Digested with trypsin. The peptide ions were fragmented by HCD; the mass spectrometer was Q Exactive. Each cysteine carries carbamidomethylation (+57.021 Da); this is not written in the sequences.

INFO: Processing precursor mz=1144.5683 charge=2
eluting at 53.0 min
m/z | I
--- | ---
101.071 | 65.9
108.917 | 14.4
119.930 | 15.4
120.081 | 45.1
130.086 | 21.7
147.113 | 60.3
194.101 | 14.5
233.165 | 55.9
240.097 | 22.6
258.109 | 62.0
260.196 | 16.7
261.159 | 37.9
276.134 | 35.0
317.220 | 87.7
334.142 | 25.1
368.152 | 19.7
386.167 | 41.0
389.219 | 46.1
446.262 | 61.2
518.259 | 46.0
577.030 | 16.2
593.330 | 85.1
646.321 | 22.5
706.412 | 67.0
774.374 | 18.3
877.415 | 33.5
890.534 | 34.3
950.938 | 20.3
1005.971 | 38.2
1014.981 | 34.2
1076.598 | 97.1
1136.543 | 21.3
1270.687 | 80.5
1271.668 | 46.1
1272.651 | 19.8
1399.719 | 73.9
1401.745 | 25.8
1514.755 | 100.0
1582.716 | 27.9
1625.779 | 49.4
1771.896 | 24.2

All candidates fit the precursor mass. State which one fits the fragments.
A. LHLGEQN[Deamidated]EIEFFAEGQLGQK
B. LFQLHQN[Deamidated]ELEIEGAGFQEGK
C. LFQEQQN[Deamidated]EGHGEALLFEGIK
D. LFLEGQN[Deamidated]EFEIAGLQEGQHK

C, LFQEQQN[Deamidated]EGHGEALLFEGIK.

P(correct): 0.98
Assignments:
147.113: y1
260.196: y2
317.220: y3
446.262: y4
593.330: y5
706.412: y6
890.534: y8
1076.598: y10
1270.687: y12
1399.719: y13
1514.755: y14
261.159: b2
389.219: b3
518.259: b4
646.321: b5
774.374: b6
1582.716: b14
1014.981: b18^2+
130.086: y1-NH3
1625.779: y15-NH3
877.415: y16-NH3^2+
1005.971: b18-H2O^2+
233.165: a2
240.097: int. QE-H2O
258.109: int. QE
276.134: int. FQ
334.142: int. FEG
386.167: int. QEQ
101.071: immonium Q
120.081: immonium F